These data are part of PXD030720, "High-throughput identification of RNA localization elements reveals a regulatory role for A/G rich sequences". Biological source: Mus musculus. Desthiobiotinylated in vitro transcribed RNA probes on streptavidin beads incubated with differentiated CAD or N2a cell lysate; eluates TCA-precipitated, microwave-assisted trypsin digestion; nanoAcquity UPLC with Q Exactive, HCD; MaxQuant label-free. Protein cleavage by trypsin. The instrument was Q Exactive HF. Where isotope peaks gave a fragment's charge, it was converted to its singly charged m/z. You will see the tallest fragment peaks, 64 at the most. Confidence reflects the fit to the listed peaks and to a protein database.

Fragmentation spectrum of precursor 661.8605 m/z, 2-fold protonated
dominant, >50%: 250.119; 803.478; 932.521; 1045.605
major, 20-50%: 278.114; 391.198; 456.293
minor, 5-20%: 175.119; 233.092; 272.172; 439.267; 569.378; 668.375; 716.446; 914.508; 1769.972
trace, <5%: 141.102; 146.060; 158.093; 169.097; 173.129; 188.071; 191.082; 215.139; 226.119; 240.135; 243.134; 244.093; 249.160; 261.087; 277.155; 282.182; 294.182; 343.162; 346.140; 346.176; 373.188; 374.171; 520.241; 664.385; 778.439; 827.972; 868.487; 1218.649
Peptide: NYIESFLPALR [0.99]
Theoretical neutral mass: 1321.7030 Da; Mass error: +2.6 ppm; Matched intensity: 86%; Backbone bonds with an ion: 7 of 10; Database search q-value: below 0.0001; From protein: Selenocysteine-specific elongation factor (Eefsec, Q9JHW4); Location: 445-455; Species: Mus musculus; Precursor neutral mass: 1321.706 Da
What each peak is:
mz,ion
932.521,y8
250.119,a2
1045.605,y9
803.478,y7
278.114,b2
456.293,y4
391.198,b3
716.446,y6
569.378,y5
914.508,y8-H2O
175.119,y1
439.267,y4-NH3
249.160,YI-CO internal
373.188,b3-H2O
261.087,b2-NH3
215.139,IE-CO internal
243.134,IE internal
374.171,b3-NH3
277.155,YI internal
169.097,PA internal
520.241,b4
158.093,y1-NH3
282.182,LPA internal
141.102,PA-CO internal